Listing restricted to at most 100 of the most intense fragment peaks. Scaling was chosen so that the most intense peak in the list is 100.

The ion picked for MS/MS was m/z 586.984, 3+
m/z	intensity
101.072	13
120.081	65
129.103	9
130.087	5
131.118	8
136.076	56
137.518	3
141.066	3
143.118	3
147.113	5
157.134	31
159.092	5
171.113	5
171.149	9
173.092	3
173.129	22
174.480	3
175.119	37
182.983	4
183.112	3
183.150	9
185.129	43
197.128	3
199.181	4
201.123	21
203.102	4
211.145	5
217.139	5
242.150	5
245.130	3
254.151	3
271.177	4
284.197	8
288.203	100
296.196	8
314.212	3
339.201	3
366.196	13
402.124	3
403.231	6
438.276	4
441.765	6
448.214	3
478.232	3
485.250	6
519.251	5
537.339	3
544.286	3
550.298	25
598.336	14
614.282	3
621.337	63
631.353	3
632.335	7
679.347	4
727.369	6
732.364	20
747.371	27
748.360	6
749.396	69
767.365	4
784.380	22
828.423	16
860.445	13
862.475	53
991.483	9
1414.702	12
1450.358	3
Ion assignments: 175.12 -> y1 +R, 288.20 -> y2 +L, 403.23 -> y3 +D, 550.30 -> y4 +F, 621.34 -> y5 +A, 749.40 -> y6 +Q, 862.48 -> y7 +L, 185.13 -> b2 +LA, 284.20 -> b3 +V, 727.37 -> b7, 784.38 -> b8 +G, 271.18 -> y2-NH3, 732.36 -> y6-NH3, 366.20 -> y6-H2O^2+, 767.37 -> b8-NH3, 157.13 -> a2, 143.12 -> int AV-CO, 171.11 -> int AV, 242.15 -> int LQ, 402.12 -> int DDNG, 101.07 -> Imm-Q, 120.08 -> Imm-F
Rank 1: LAVVDDNGLLQAFDLR
Match probability: 0.99
Lower-ranked matches: -
PTMs: none
Share of listed intensity explained: 62%
From protein: Intraflagellar transport protein 122 homolog (Tb10.70.1660, Q38B65)
Stretches of unproven order: L1-A2, V4-N7

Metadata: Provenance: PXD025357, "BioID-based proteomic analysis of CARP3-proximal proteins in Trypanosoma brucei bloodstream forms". Species of origin: Trypanosoma brucei. Experimental condition: material: cells; time: bloodstream form. The protein sample was treated with trypsin for digestion. The data come from Q Exactive. Peaks come from MaxQuant's processed lists, in which most multiply charged fragments are given as 1+.